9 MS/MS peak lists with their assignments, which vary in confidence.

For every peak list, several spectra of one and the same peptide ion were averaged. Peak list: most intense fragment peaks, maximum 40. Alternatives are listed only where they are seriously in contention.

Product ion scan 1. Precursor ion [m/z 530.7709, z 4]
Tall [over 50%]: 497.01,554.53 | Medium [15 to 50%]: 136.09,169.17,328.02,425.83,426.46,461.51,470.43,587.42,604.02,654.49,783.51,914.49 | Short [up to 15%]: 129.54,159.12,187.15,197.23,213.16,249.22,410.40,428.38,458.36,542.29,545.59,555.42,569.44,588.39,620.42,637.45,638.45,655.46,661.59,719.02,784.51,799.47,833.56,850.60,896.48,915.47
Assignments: [(428.38, "y3"), (654.49, "y5"), (328.02, "y5++"), (850.60, "y7"), (425.83, "y7++"), (461.51, "y8++"), (497.01, "y9++"), (554.53, "y10++"), (604.02, "y11++"), (661.59, "y12++"), (719.02, "y13++"), (458.36, "b4"), (587.42, "b5"), (799.47, "b7"), (914.49, "b8"), (410.40, "y3-H2O"), (637.45, "y5-NH3"), (833.56, "y7-NH3"), (545.59, "y10-H2O++"), (213.16, "b2-NH3"), (569.44, "b5-H2O"), (896.48, "b8-H2O"), (588.39, "b5 isotope"), (638.45, "y5-NH3 isotope"), (655.46, "y5 isotope"), (915.47, "b8 isotope")]
Peptide matches:
1) KTEVEPDDVDAAPVPERPR (0.99)

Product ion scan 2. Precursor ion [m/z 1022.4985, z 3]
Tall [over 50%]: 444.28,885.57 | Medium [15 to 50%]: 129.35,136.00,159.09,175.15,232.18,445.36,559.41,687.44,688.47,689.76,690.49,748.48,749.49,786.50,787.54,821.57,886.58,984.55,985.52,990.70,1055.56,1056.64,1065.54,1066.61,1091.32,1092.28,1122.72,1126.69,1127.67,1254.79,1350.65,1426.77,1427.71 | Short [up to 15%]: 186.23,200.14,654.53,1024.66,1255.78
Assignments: [(175.15, "y1"), (232.18, "y2"), (444.28, "y4"), (559.41, "y5"), (687.44, "y7"), (786.50, "y8"), (885.57, "y9"), (984.55, "y10"), (1055.56, "y11"), (1126.69, "y12"), (1254.79, "y14"), (1426.77, "y16"), (186.23, "b4++"), (1091.32, "b23++"), (690.49, "b14++ or b7-H2O"), (445.36, "y4 isotope"), (688.47, "y7 isotope"), (886.58, "y9 isotope"), (985.52, "y10 isotope"), (1056.64, "y11 isotope"), (1127.67, "y12 isotope"), (1255.78, "y14 isotope"), (1427.71, "y16 isotope")]
Peptide matches:
1) GPSESHLDSLVGQ[Deamidated]ALFGDGAAAVVVGADPDGR (0.99)

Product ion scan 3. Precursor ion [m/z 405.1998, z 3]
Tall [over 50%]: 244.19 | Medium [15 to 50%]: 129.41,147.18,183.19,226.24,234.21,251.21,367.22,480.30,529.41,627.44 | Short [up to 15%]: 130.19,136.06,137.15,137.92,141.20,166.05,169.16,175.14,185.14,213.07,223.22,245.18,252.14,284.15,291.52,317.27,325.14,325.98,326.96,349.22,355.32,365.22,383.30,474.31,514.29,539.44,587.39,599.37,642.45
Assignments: [(147.18, "y1"), (244.19, "y2"), (474.31, "y4"), (587.39, "y5"), (251.21, "b2"), (365.22, "b3"), (183.19, "b3++"), (480.30, "b4"), (627.44, "b5"), (226.24, "y2-H2O"), (223.22, "a2")]
Peptide matches:
1) IHNDFIDDPK (0.99)

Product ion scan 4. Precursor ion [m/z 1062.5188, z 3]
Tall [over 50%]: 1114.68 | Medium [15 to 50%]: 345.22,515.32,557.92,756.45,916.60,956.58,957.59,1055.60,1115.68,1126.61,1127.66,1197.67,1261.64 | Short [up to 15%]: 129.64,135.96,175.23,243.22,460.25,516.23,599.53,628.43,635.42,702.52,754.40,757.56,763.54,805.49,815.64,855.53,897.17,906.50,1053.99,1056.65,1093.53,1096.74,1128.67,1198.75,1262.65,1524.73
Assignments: [(175.23, "y1"), (345.22, "y3"), (460.25, "y4"), (702.52, "y6"), (815.64, "y7"), (916.60, "y8"), (1114.68, "y10"), (557.92, "y10++"), (1261.64, "y11"), (243.22, "b2"), (754.40, "b6"), (1093.53, "b9"), (1524.73, "b13"), (906.50, "b16++"), (1096.74, "y10-H2O"), (1126.61, "b20-H2O++"), (1115.68, "y10 isotope"), (1262.65, "y11 isotope")]
Peptide matches:
1) IEYPHNPELTQSDISSLM[Oxidation]PTTLNQDGLR (0.90)

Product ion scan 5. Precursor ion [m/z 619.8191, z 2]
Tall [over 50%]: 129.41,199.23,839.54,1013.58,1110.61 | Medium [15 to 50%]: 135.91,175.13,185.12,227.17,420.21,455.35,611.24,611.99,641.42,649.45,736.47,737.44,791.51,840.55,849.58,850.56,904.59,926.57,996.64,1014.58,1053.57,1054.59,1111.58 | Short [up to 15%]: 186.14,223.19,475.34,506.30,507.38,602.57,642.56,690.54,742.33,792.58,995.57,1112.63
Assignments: [(175.13, "y1"), (649.45, "y6"), (736.47, "y7"), (849.58, "y8"), (996.64, "y9"), (1053.57, "y10"), (1110.61, "y11"), (475.34, "a5"), (611.24, "precursor-H2O++"), (737.44, "y7 isotope"), (850.56, "y8 isotope"), (1111.58, "y11 isotope")]
Peptide matches:
1) KGGFLSSLC[Carbamidomethyl]GGR (0.99)

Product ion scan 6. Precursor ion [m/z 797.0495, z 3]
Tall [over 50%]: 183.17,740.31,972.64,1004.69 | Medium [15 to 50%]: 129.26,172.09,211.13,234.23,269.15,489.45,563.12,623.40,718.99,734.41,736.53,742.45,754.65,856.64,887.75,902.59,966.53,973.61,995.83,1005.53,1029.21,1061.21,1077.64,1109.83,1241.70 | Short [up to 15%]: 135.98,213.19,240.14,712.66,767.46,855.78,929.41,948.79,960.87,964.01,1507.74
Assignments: [(234.23, "y2"), (623.40, "y5"), (736.53, "y6"), (966.53, "y8"), (1241.70, "y10"), (1507.74, "y12"), (754.65, "y12++"), (960.87, "y16++"), (1004.69, "y17++"), (1061.21, "y18++"), (1109.83, "y19++"), (740.31, "y19+++"), (172.09, "b2"), (269.15, "b3"), (712.66, "b13++"), (948.79, "b17++"), (129.26, "y1-H2O"), (1077.64, "y9-NH3")]
Peptide matches:
1) GNPLSEQGVHEFQTEIEM[Oxidation]LSK (0.99)

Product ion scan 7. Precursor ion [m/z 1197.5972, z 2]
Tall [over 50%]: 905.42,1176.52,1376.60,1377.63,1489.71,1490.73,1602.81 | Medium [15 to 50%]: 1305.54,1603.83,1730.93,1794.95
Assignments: [(1176.52, "y10"), (1305.54, "y11"), (1376.60, "y12"), (1489.71, "y13"), (1602.81, "y14"), (1730.93, "y15"), (905.42, "b8"), (1377.63, "y12 isotope"), (1490.73, "y13 isotope"), (1603.83, "y14 isotope")]
Peptide matches:
1) GMLQPHQIIAEYNNAIPEAER (0.90)

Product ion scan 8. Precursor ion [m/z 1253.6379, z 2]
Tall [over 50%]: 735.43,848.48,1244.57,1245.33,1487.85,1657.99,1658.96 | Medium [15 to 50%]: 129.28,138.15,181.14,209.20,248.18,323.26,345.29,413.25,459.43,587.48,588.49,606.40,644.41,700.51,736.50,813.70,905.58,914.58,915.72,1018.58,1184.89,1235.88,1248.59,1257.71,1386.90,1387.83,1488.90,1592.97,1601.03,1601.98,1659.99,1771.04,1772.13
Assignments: [(345.29, "y3"), (459.43, "y4"), (587.48, "y5"), (700.51, "y6"), (813.70, "y7"), (914.58, "y8"), (1387.83, "y12"), (1488.90, "y13"), (1601.98, "y14"), (1658.96, "y15"), (209.20, "b2"), (323.26, "b4"), (606.40, "b6"), (735.43, "b7"), (848.48, "b8"), (905.58, "b9"), (1018.58, "b10"), (1248.59, "b12"), (1592.97, "b15"), (248.18, "b3-H2O"), (181.14, "a2"), (1244.57, "precursor-H2O++"), (736.50, "b7 isotope"), (1659.99, "y15 isotope")]
Peptide matches:
1) HAGGPWELGLTETNQ[Deamidated]TLIQNGLR (0.70)
2) HAGGPWELGLTETN[Deamidated]QTLIQNGLR (0.25)
Too few site-determining ions to place the modification firmly.

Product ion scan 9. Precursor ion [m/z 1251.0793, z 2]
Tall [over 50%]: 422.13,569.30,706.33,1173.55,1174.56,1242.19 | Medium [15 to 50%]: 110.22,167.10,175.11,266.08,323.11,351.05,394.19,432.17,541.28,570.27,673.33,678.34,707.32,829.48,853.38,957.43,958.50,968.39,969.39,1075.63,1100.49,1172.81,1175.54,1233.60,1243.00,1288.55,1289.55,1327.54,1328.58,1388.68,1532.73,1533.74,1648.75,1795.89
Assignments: [(175.11, "y1"), (432.17, "y3"), (673.33, "y5"), (829.48, "y7"), (958.50, "y8"), (1174.56, "y10"), (1289.55, "y11"), (1533.74, "y13"), (1648.75, "y14"), (1795.89, "y15"), (1172.81, "y20++"), (351.05, "b4"), (422.13, "b5"), (569.30, "b6"), (706.33, "b7"), (853.38, "b8"), (968.39, "b9"), (1327.54, "b12"), (323.11, "a4"), (394.19, "a5"), (541.28, "a6"), (678.34, "a7"), (1242.19, "precursor-H2O++"), (110.22, "immonium H"), (570.27, "b6 isotope"), (707.32, "b7 isotope"), (1175.54, "y10 isotope")]
Peptide matches:
1) GVGHAFHFDMLDSEQ[Deamidated]GVQLQER (0.98)

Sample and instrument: Species sampled: Zea mays. The method of fragmentation was HCD. Expect fragment mass errors of up to 0.5 m/z.